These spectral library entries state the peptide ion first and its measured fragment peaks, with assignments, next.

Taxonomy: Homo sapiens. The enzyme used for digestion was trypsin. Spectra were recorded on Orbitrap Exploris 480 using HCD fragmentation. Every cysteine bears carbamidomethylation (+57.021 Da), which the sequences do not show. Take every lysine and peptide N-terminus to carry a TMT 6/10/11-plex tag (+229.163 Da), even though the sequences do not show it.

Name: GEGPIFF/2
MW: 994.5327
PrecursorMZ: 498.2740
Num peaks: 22
110.071 3
120.081 100 imm(F)
143.118 3
155.081 7 internal GP
166.086 12 y1
230.171 9 tag ion
230.984 2
231.113 3
232.294 3
240.170 11
313.154 7 y2
376.273 4
388.242 4 a2
416.234 8 b2
473.255 48 b3
473.336 4
570.305 14 b4
655.396 48 a5
656.391 3
683.391 21 b5
744.624 3
802.466 4
Certainty: 0.98

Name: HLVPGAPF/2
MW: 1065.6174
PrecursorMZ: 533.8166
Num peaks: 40
110.071 2 imm(H)
120.080 7 imm(F)
141.102 2 internal AP-28
155.081 15 internal PG
166.086 3 y1
169.097 2 internal AP
173.149 3
175.156 2
176.159 2
198.124 3
217.133 2
226.118 11 internal PGA
230.170 17 tag ion
233.127 1
240.661 2
263.139 100 y2
276.197 2
290.195 2
334.176 2 y3
339.234 7 a1
366.232 1
367.228 49 b1
376.277 2
390.201 3
436.326 2
452.319 8 a2
479.320 5
480.313 75 b2
488.253 3 y5
489.268 3
551.385 10 a3
578.378 3
579.381 75 b3
602.356 3
676.435 1 b4
705.466 2
732.461 1
733.455 16 b5
776.499 10 a6
804.491 8 b6
Certainty: 0.99

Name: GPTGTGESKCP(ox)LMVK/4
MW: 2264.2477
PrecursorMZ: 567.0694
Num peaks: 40
110.071 30
120.081 14
132.011 18
175.118 12
183.150 26
187.070 11 internal GE
211.143 15
230.170 88 tag ion
248.181 17
287.193 15 b1
299.183 11
313.181 13
376.276 100 y1
413.239 13
457.335 12 y2-18
462.325 11
475.344 97 y2
485.292 23 b3
490.317 28
542.311 32 b4
561.353 28
606.385 92 y3
615.373 12
621.319 16
636.877 10
637.361 39 b9^2+
643.363 25 b5
645.875 18
671.873 15
672.379 18
674.417 11
700.383 28 b6
702.371 14
711.377 20
716.368 10
716.871 12
719.464 12 y4
725.375 42
816.947 11
867.442 11
Certainty: 0.98